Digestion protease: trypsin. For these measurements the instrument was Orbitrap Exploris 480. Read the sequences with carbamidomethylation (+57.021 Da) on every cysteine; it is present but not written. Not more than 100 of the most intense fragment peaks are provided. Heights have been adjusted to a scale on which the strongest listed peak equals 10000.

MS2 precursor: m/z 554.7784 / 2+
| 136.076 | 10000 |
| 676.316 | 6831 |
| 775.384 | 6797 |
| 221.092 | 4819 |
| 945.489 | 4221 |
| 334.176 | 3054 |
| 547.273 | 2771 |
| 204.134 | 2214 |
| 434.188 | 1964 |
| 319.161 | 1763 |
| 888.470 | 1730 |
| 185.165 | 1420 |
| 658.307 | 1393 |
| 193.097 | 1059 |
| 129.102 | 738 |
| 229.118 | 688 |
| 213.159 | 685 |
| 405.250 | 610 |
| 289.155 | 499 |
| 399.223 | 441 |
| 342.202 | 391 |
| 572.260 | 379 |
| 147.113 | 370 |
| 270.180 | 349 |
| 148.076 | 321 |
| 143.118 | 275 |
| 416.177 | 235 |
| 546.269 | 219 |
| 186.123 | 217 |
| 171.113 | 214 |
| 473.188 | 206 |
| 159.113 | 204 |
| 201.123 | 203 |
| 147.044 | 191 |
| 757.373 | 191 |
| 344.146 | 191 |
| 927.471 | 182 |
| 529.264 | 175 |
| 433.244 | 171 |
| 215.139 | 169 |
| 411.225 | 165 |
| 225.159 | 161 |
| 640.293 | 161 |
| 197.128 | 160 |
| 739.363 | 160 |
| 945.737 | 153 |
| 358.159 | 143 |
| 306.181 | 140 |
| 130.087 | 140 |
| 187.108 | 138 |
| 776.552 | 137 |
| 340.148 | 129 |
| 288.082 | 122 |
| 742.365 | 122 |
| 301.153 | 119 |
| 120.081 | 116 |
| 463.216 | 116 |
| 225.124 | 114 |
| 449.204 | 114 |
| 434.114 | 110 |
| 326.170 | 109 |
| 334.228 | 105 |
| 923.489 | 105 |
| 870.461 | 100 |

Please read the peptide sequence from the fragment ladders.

Precursor neutral mass is 1107.542 Da (m/z 554.7784, charge state 2+).

Here is the y series, read from the C-terminus and starting from water plus a proton (19.018):
y1 147.113: +128.095 = K
y2 204.134: +57.021 = G
y3 319.161: +115.027 = D
y4 434.188: +115.027 = D
y5 547.273: +113.085 = L/I
y6 676.316: +129.043 = E
y7 775.384: +99.068 = V
y8 888.470: +113.086 = L/I
y9 945.489: +57.019 = G
Gap between the last y ion and the whole peptide (MH+): 163.06 = Y

b series, N-terminal residue first, counted from a proton (1.007):
b2 221.092: +220.085 = a gap that may be G + Y (this step gives no order)
b3 334.176: +113.084 = L/I
b4 433.244: +99.068 = V

The spectrum matches YGLVEIDDGK, whose calculated mass is 1107.545 Da. Note that the steps do not separate L from I.

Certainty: 99%
Peak assignments:
y1 147.113
y2 204.134
y3 319.161
y4 434.188
y5 547.273
y6 676.316
y7 775.384
y8 888.470
y9 945.489
b2 221.092
b3 334.176
b4 433.244
y1-H2O 129.102
y1-NH3 130.087
y2-H2O 186.123
y2-NH3 187.108
y3-H2O 301.153
y4-H2O 416.177
y5-H2O 529.264
y6-H2O 658.307
y7-H2O 757.373
y8-H2O 870.461
y9-H2O 927.471
a2 193.097
a3 306.181
a4 405.250
prec-NH3 2+ 546.269
int GL-CO 143.118
int GL 171.113
int LV-CO 185.165
int VE-CO 201.123
int LV 213.159
int VE 229.118
int GLV 270.180
int DDG 288.082
int EID-H2O 340.148
int LVE 342.202
int IDD 344.146
int EID 358.159
int GLVE 399.223
int EIDD 473.188
imm(Y) 136.076